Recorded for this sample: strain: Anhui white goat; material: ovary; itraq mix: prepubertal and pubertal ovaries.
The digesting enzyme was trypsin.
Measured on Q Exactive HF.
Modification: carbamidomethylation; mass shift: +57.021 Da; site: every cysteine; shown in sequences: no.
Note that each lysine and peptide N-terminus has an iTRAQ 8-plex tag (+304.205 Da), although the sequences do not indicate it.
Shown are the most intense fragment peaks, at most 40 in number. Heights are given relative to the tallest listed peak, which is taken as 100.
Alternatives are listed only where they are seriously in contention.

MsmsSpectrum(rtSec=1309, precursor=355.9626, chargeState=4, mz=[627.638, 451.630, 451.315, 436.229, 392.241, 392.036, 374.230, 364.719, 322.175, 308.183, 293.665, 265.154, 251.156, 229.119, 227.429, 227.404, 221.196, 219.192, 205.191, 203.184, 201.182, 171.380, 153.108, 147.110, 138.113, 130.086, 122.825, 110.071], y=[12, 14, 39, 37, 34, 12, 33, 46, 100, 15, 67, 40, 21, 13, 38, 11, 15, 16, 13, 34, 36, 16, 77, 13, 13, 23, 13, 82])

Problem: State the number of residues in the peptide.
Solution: It contains 8 residues.

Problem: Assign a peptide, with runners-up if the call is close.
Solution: SHGGIDVK
Confidence in the match: confident
Not ruled out: none close

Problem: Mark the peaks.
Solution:
- H immonium, 110.071
- b2++, 265.154
- b3++, 293.665
- b4++, 322.175
- b1+, 392.241
- b6++, 436.229
- y1+, 451.315